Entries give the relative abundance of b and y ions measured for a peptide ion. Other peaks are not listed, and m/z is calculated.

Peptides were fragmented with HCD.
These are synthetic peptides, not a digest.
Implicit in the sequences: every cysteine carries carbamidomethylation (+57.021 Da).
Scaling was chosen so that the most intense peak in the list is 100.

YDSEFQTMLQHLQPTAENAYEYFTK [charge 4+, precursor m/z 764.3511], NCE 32
147.113 27 y1
248.160 17 y2
279.098 100 b2
366.130 30 b3
395.229 14 y3
495.172 18 b4
558.292 24 y4
642.241 12 b5
687.335 53 y5
747.340 15 b12++
811.369 21 b13++
850.398 64 y6
910.420 16 b15++
921.435 26 y7
1035.478 27 y8
1115.471 15 b9
1621.732 23 b13

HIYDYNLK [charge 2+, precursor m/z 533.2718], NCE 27
147.113 16 y1
251.150 65 b2
260.197 9 y2
346.656 1 b5++
374.240 4 y3
403.677 1 b6++
414.214 3 b3
460.219 1 b7++
464.742 1 y7++
529.241 19 b4
537.303 23 y4
652.330 6 y5
692.304 8 b5
806.347 24 b6
815.393 100 y6
919.431 9 b7
928.477 32 y7

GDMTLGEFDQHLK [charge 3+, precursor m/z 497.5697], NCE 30
147.113 14 y1
173.056 20 b2
260.197 12 y2
304.096 6 b3
394.208 20 y6++
397.256 10 y3
405.144 6 b4
458.730 6 y7++
487.241 51 y8++
525.314 15 y4
543.783 50 y9++
594.306 31 y10++
640.341 29 y5
659.827 9 y11++
787.410 48 y6
916.452 14 y7
973.474 100 y8
1086.558 14 y9
1187.605 3 y10

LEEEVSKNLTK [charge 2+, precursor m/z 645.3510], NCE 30
147.113 25 y1
243.134 100 b2
248.160 29 y2
361.245 8 y3
372.177 27 b3
395.245 5 y7++
459.766 9 y8++
475.287 21 y4
501.219 28 b4
524.288 79 y9++
572.298 9 b10++
588.809 57 y10++
600.288 8 b5
603.382 14 y5
687.320 6 b6
690.414 83 y6
789.483 57 y7
815.415 3 b7
918.525 46 y8
929.457 10 b8
1042.542 11 b9
1047.568 94 y9
1143.589 8 b10
1176.611 16 y10

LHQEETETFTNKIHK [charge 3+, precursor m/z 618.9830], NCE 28
147.113 19 y1
251.150 100 b2
284.172 20 y2
370.724 5 y6++
379.209 14 b3
397.256 7 y3
444.259 7 y7++
484.720 3 b8++
494.782 15 y8++
508.251 6 b4
525.351 2 y4
637.294 9 b5
639.394 13 y5
674.349 3 y11++
729.847 19 b12++
738.342 8 b6
738.870 23 y12++
740.441 26 y6
786.389 11 b13++
802.899 89 y13++
854.918 14 b14++
867.384 24 b7
871.429 8 y14++
887.510 15 y7
968.432 11 b8
988.557 12 y8
1115.500 2 b9
1458.686 3 b12

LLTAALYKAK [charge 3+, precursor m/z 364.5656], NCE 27
147.113 15 y1
218.150 15 y2
227.175 21 b2
311.700 10 y5++
346.245 13 y3
347.218 15 y6++
382.737 20 y7++
433.261 38 y8++
489.803 11 y9++
509.308 56 y4
622.392 40 y5
693.429 100 y6
764.466 48 y7
865.514 9 y8

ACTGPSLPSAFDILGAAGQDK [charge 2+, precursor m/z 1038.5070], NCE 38
147.113 7 y1
232.075 22 b2
262.140 28 y2
333.123 7 b3
390.144 5 b4
390.198 8 y3
447.220 63 y4
574.229 3 b6
589.294 31 y6
603.312 13 y12++
646.315 100 y7
687.313 3 b7
695.354 2 y14++
759.400 58 y8
872.484 29 y9
987.511 14 y10
1134.579 11 y11
1205.616 8 y12
1292.648 7 y13
1389.701 51 y14
1502.785 2 y15